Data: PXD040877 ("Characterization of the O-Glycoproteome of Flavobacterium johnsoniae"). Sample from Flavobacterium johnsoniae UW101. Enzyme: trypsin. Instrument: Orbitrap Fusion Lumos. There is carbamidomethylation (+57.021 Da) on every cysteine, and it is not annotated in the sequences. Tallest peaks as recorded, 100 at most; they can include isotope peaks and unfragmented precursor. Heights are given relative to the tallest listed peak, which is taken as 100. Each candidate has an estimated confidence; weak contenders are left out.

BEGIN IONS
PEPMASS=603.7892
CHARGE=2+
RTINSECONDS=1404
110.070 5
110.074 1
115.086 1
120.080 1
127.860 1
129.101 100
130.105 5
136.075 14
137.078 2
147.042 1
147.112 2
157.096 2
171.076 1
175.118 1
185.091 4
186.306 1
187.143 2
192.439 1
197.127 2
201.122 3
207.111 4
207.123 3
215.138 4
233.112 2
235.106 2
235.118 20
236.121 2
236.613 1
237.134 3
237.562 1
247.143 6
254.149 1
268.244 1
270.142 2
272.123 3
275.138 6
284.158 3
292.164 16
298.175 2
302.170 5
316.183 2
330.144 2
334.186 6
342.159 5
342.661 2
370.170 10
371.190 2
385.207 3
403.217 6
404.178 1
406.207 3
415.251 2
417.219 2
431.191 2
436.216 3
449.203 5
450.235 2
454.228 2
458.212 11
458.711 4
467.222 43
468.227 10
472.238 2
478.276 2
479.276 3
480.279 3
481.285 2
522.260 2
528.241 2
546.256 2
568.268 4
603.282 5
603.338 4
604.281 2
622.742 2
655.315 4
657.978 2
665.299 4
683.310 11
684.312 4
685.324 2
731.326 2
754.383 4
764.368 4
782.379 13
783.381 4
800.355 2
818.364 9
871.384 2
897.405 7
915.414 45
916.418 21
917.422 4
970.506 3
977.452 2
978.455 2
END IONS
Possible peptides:
  YKPSYTPHVD (99%)
Precursor mass error: -6.5 ppm | Matched intensity: 45% | Organism: Flavobacterium johnsoniae | Measured neutral mass: 1205.564 Da | Specificity: one end was not made by the enzyme | Order not shown by the fragments: V9-D10
Assignments:
* 110.070 = H immonium
* 136.075 = Y immonium
* 137.078 = Y immonium M+1
* 233.112 = y2
* 275.138 = b2-NH3
* 292.164 = b2
* 334.186 = internal PHV
* 370.170 = y3
* 449.203 = y8-H2O++
* 458.212 = y8++
* 458.711 = y8++ M+1
* 467.222 = y4
* 468.227 = y4 M+1
* 522.260 = y9++
* 546.256 = internal PSYTP
* 568.268 = y5
* 683.310 = internal PSYTPH
* 684.312 = internal PSYTPH M+1
* 731.326 = y6
* 800.355 = y7-H2O
* 818.364 = y7
* 897.405 = y8-H2O
* 915.414 = y8
* 916.418 = y8 M+1
* 917.422 = y8 M+2